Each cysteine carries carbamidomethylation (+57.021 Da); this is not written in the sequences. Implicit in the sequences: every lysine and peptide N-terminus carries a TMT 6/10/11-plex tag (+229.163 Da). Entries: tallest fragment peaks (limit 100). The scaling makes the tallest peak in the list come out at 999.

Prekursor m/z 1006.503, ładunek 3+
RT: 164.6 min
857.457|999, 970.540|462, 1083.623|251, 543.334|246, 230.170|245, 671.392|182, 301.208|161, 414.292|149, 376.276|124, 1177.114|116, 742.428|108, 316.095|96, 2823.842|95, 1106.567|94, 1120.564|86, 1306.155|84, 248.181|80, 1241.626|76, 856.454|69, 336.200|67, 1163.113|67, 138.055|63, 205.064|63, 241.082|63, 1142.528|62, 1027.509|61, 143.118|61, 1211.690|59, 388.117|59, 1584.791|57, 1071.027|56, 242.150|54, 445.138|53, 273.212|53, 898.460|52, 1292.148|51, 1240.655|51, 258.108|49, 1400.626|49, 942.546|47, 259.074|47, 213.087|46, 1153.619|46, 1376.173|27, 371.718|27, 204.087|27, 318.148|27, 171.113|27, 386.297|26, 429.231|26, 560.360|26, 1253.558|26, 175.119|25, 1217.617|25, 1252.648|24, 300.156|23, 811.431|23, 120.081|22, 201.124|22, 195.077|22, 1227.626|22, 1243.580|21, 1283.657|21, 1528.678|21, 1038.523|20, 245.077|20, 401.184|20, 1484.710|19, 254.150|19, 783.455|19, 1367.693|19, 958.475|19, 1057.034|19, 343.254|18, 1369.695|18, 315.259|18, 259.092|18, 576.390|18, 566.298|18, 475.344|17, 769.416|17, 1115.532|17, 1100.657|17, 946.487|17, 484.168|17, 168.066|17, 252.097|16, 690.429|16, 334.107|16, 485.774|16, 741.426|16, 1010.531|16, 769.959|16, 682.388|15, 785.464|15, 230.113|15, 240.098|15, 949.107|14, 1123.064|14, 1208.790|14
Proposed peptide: AIEQADLLQEEDESPRSVLEEM[+15.9949]GLA (0.99)
Mods: oxidation on M22
Theoretical neutral mass: 3016.4750 Da
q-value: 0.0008
Protein: AP-1 complex subunit sigma-1A (AP1S1, P61966)
Location: 134-158
Taxon: Homo sapiens
Measured neutral mass: 3016.487 Da
Residues the ladder does not order: E10-D12, E13-S14, V18-L19, M22-A25
Peak annotations: int. GL-28 at 143.118 | int. GL at 171.113 | int. M[+15.9949]G at 205.064 | int. EQ-28 at 230.113 | cleaved tag at 230.170 | int. EQ-18 at 240.098 | int. EE-18 at 241.082 | y3-18 at 242.150 | int. ED at 245.077 | int. EQ at 258.108 | int. EE at 259.092 | a1 at 273.212 | int. ADL at 300.156 | b1 at 301.208 | int. EM[+15.9949]G-18 at 316.095 | int. M[+15.9949]GL at 318.148 | int. EM[+15.9949]G at 334.107 | a2 at 386.297 | b2 at 414.292 | int. SVLE at 429.231 | b3 at 543.334 | b4 at 671.392 | int. PRSVLE at 682.388 | b5 at 742.428 | b6 at 857.457 | a7 at 942.546 | b7 at 970.540 | b16^2+ at 1027.509 | b17^2+ at 1071.027 | b8 at 1083.623 | y10 at 1120.564 | y11-64 at 1153.619 | b19^2+ at 1177.114 | b9 at 1211.690 | y11 at 1217.617 | y12-64 at 1240.655 | b20^2+ at 1241.626 | b21^2+ at 1306.155 | y13-64 at 1369.695 | b12 at 1584.791

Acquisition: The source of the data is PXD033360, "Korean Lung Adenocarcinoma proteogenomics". Source organism: Homo sapiens. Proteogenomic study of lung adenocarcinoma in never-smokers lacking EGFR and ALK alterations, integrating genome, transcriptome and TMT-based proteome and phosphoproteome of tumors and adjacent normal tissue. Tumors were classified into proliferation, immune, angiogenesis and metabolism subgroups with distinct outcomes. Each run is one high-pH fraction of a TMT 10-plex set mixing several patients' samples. Protease for the digest: trypsin. How were the spectra acquired? On Q Exactive, using HCD.